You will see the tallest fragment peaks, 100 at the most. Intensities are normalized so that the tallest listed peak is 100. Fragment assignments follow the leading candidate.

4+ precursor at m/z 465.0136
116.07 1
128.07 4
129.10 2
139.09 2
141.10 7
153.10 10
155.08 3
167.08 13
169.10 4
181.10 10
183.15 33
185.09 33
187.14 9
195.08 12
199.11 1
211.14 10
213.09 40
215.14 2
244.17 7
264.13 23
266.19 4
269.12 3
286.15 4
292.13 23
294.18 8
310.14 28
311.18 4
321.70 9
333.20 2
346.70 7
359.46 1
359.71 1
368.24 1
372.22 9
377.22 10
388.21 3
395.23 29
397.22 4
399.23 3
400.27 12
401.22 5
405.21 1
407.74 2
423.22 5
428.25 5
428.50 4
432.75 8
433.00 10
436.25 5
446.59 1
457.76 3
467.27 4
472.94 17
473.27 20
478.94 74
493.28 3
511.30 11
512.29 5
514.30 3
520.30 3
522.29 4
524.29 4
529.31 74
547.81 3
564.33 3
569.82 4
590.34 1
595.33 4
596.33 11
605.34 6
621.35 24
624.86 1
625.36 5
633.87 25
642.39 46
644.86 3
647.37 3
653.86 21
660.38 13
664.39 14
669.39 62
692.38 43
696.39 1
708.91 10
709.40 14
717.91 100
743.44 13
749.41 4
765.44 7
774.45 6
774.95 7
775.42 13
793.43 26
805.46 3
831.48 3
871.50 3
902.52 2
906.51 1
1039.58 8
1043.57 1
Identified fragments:
mz,ion
244.17,y2
400.27,y3
529.31,y4
642.39,y5
321.70,y5 2+
743.44,y6
372.22,y6 2+
407.74,y7 2+
871.50,y8
1039.58,y10
520.30,y10 2+
399.23,y11 3+
633.87,y12 2+
669.39,y13 2+
446.59,y13 3+
717.91,y14 2+
478.94,y14 3+
774.45,y15 2+
213.09,b2
310.14,b3
423.22,b4
1043.57,b11
522.29,b11 2+
129.10,y1-H2O
511.30,y4-H2O
512.29,y4-NH3
625.36,y5-NH3
624.86,y12-H2O 2+
660.38,y13-H2O 2+
708.91,y14-H2O 2+
709.40,y14-NH3 2+
195.08,b2-H2O
292.13,b3-H2O
405.21,b4-H2O
401.22,b8-NH3 2+
128.07,a1
185.09,a2
395.23,a4
141.10,int. PA-CO
155.08,int. GP
169.10,int. PA
183.15,int. PL-CO
187.14,int. TL-CO
211.14,int. PL
215.14,int. TL
286.15,int. ER
564.33,int. PAARPA
774.95,y15 2+ isotope
Best match: [Delta:H(2)C(2)]-EGPLPAARPAGATLERPK
Certainty: likely
Other contenders: none
Observed mass: 1856.025 Da

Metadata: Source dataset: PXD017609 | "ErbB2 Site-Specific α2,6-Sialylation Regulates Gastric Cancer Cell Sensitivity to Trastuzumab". The sample was prepared from Homo sapiens. Recorded for this sample: material: ErbB2 immunoprecipitate, gel band. Peptides were produced with trypsin as the protease. Instrument: Orbitrap Fusion; fragmentation: HCD.